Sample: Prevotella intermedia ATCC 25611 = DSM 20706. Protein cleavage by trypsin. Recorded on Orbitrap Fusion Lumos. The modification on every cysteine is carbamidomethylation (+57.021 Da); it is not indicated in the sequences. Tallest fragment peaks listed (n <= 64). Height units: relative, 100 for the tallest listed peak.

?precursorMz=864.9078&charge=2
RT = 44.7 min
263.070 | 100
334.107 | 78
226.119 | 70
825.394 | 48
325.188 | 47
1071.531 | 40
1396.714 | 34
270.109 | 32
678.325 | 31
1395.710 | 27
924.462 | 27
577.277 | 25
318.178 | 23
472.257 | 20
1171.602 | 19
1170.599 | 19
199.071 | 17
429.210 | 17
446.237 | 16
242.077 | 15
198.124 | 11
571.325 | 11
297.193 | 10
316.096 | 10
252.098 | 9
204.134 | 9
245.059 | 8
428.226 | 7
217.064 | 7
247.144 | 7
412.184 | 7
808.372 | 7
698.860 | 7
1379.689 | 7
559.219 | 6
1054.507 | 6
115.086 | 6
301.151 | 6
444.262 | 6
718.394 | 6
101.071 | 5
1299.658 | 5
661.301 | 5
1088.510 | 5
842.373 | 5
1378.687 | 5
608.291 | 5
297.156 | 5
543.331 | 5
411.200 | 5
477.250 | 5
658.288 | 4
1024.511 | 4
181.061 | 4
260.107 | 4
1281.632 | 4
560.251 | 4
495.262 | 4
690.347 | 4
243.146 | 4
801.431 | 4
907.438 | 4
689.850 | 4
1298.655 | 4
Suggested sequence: M(+15.99)DAPQVFVFTMQNGK - very strong
PTMs: oxidation on M1 | Monoisotopic mass: 1727.8011 Da | Precursor mass error: -0.0 ppm | Share of listed intensity explained: 89% | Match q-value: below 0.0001 | Precursor neutral mass: 1727.801 Da | Order taken from the database: M1-D2, G14-K15
Assignments: 101.071 immonium Q, 198.124 internal PQ-28, 199.071 b2-64, 204.134 y2, 226.119 internal PQ, 245.059 b2-18, 247.144 internal VF, 260.107 internal MQ, 263.070 b2, 270.109 b3-64, 297.156 internal APQ, 301.151 y3-17, 316.096 b3-18, 318.178 y3, 325.188 internal PQV, 334.107 b3, 412.184 internal DAPQ, 428.226 y4-18, 429.210 y4-17, 446.237 y4, 472.257 internal PQVF, 495.262 internal FVFT, 559.219 b5, 560.251 y5-17, 571.325 internal PQVFV, 577.277 y5, 658.288 b6, 661.301 y6-17, 678.325 y6, 689.850 y12-17(2+), 690.347 y12-17(2+) iso1, 718.394 internal PQVFVF, 808.372 y7-17, 825.394 y7, 907.438 y8-17, 924.462 y8, 1054.507 y9-17, 1071.531 y9, 1170.599 y10, 1171.602 y10 iso1, 1281.632 y11-17, 1298.655 y11, 1299.658 y11 iso1, 1378.687 y12-17, 1379.689 y12-17 iso1, 1395.710 y12, 1396.714 y12 iso1